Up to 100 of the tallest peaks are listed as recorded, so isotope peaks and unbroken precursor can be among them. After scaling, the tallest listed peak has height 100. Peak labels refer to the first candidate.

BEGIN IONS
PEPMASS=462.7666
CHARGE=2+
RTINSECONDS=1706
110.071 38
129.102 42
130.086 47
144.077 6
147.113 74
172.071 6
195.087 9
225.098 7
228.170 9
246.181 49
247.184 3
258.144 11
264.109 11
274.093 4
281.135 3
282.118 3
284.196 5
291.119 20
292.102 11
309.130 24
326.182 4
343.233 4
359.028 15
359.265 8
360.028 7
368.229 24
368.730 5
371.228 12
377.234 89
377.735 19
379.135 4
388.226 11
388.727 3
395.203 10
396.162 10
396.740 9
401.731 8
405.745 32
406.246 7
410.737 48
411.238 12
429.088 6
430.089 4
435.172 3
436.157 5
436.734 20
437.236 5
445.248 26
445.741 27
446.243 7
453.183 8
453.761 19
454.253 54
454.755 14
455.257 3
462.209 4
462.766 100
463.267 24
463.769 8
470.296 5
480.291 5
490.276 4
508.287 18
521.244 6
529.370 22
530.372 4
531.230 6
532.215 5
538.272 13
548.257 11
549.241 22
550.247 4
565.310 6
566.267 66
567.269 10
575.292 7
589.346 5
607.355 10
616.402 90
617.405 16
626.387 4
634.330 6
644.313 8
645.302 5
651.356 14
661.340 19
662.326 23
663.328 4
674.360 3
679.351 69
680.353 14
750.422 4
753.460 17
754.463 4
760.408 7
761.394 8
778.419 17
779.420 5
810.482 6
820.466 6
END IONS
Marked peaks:
  462.766 p++
  616.402 y6+
  377.234 y7++
  147.113 y1+
  679.351 b7+
  566.267 b6+
  454.253 p-NH3++
  246.181 y2+
  130.086 y1-NH3+
  129.102 y1-H2O+
  110.071 immonium H
  405.745 y8++
  309.130 b3+
  368.229 y7-H2O++
  463.267 p++ isotope
  662.326 b7-NH3+
  529.370 y5+
  549.241 b6-NH3+
  291.119 b3-H2O+
  453.761 p-H2O++
  661.340 b7-H2O+
  377.735 y7++ isotope
  753.460 y7+
  778.419 b8+
  617.405 y6+ isotope
  651.356 a7+
  680.353 b7+ isotope
  454.755 p-NH3++ isotope
  538.272 a6+
  371.228 SGLI internal
  548.257 b6-H2O+
  258.144 SGL internal
  292.102 b3-NH3+
  264.109 GHS-H2O internal
  567.269 b6+ isotope
  395.203 HSGL internal
  396.162 b4+
  228.170 y2-H2O+
  195.087 GH internal
  396.740 y8-H2O++
  359.265 y3+
  453.183 b5+
  463.769 p++ 2nd isotope
  761.394 b8-NH3+
  225.098 HS internal
  406.246 y8++ isotope
  760.408 b8-H2O+
  172.071 b2+
  144.077 a2+
  810.482 y8+
  436.157 b5-NH3+
  368.730 y7-H2O++ isotope
  779.420 b8+ isotope
  284.196 GLI internal
  379.135 b4-NH3+
  750.422 a8+
  550.247 b6-NH3+ isotope
  663.328 b7-NH3+ isotope
  754.463 y7+ isotope
  530.372 y5+ isotope
  435.172 b5-H2O+
  247.184 y2+ isotope
  281.135 a3+
  455.257 p-NH3++ 2nd isotope
  282.118 GHS internal
Shortlist:
* NGHSGLIVK (confidence 99%)
Precursor mass error: -0.2 ppm
Intensity explained: 80%
Bond coverage: 8 of 8
From protein: FERM domain-containing protein 6 (FRMD6, Q96NE9)
Residues: 494-502
Species: Homo sapiens
Measured neutral mass: 923.519 Da
Stretches of unproven order: none

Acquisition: Sample source (organism): Homo sapiens. For these spectra the fragmentation method was HCD.